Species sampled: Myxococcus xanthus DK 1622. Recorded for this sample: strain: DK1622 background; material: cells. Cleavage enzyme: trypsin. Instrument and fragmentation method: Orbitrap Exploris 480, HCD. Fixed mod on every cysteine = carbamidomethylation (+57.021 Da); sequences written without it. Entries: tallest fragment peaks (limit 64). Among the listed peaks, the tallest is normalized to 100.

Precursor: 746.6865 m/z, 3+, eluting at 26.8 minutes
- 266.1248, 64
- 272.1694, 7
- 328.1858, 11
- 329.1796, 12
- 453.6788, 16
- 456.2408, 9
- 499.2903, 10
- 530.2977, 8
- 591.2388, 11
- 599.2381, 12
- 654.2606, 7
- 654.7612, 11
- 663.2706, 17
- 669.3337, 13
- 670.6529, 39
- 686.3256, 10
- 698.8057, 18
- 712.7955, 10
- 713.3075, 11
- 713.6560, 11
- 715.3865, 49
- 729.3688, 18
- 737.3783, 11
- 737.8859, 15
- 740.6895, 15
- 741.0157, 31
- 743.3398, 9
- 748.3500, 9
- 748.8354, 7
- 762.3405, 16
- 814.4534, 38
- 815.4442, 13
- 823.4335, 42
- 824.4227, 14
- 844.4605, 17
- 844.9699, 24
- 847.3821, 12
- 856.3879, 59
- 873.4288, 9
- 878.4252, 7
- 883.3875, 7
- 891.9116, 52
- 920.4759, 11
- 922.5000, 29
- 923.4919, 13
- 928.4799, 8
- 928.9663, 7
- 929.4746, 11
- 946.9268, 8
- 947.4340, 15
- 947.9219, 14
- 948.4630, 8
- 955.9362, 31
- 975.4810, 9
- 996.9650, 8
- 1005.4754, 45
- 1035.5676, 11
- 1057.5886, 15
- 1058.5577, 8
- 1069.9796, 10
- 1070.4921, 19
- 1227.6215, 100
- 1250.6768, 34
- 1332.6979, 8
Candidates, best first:
* VEVQAPEDFQGSVVGQLNQR and a calcium ion in place of two protons (+37.947 Da), position not fixed by the fragments (prob. 90%)
Source protein: Elongation factor G 1 (fusA1, Q1D9P5); Neutral mass: 2237.038 Da
Assignments:
y4+ 530.2977
y6+ 715.3865
y7+ 814.4534
y10+ 1057.5886
y12+ 1332.6979
y13++ 743.3398
y15++ 856.3879
y16++ 891.9116
y17++ 955.9362
y18++ 1005.4754
y18+++ 670.6529
y19++ 1069.9796
b3+ 328.1858
b4+ 456.2408
y15-H2O++ 847.3821
y16-NH3++ 883.3875
y17-H2O++ 946.9268
y17-NH3++ 947.4340
y18-NH3++ 996.9650
p-H2O+++ 740.6895
p-NH3+++ 741.0157